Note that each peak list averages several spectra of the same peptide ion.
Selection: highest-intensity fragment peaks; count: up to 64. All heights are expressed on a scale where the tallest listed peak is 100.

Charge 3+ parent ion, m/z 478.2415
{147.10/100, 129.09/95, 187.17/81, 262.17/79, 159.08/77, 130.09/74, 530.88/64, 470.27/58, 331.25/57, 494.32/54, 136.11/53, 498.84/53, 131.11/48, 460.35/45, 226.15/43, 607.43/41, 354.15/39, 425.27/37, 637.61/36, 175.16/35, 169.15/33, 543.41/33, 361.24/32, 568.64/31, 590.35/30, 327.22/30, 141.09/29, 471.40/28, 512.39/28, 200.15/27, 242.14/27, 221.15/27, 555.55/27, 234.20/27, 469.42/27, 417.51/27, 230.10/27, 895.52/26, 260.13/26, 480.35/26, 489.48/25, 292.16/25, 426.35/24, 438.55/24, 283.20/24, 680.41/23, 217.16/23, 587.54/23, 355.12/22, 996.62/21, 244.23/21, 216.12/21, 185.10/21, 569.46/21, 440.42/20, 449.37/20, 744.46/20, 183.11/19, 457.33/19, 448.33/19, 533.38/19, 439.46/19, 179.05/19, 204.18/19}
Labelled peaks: {"y1-H2O": 129.09, "b2-H2O": 141.09, "y1": 147.10, "b2": 159.08, "b3-H2O": 242.14, "b3": 260.13, "y2": 262.17, "y9+++": 354.15, "y3": 361.24, "y4": 460.35, "y8++": 480.35, "y9++": 530.88, "y10++": 587.54, "y5": 607.43, "y11++": 637.61, "y6": 744.46}
Assignment: TGTLTTNHM[+15.9949]VVDK
ID confidence: very strong, 99%
PTMs: oxidation on M9; Order not shown by the fragments: T1-G2, T6-N7

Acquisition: Taxonomy: Zea mays. The fragments were produced by HCD. Low-resolution MS/MS; allow 0.5 m/z on fragment masses.